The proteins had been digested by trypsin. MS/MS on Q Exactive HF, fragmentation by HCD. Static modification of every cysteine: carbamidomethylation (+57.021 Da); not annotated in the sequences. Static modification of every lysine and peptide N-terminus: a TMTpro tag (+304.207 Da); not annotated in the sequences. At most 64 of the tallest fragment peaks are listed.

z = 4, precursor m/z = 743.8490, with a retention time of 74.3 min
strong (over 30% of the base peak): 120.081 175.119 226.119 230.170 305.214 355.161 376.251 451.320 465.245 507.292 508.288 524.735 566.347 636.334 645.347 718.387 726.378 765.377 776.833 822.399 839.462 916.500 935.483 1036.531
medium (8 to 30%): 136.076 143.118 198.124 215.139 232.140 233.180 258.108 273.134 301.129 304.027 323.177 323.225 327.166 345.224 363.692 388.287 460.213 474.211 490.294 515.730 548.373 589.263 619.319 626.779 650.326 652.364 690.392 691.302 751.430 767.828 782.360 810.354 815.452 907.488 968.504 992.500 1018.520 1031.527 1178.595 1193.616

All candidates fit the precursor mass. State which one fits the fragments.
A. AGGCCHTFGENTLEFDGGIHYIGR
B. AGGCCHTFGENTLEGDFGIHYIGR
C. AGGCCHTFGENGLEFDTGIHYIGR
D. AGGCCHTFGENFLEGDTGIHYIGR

Candidate C: AGGCCHTFGENGLEFDTGIHYIGR.

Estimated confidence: almost certain, 99%
Peak identities: 120.08 immonium F, 136.08 immonium Y, 175.12 y1, 232.14 y2, 305.21 cleaved tag, 323.18 y5++, 345.22 y3, 376.25 b1, 474.21 b6++, 490.29 b3, 508.29 y4, 515.73 b7-H2O++, 524.74 b7++, 589.26 b8-H2O++, 626.78 b9++, 645.35 y5, 650.33 b4, 691.30 b10++, 767.83 b12-H2O++, 776.83 b12++, 782.36 a5, 810.35 b5, 815.45 y7, 916.50 y8, 1031.53 y9, 1178.60 y10
Apparently also in the isolation window: AMEEGLTPQEICDK, charge 3, m/z 743.72; its peaks: 451.32 y1, 507.29 b2, 566.35 y2, 636.33 b3, 726.38 y3, 765.38 b4, 822.40 b5, 839.46 y4, 935.48 b6, 968.50 y5, 1036.53 b7, 1193.62 y7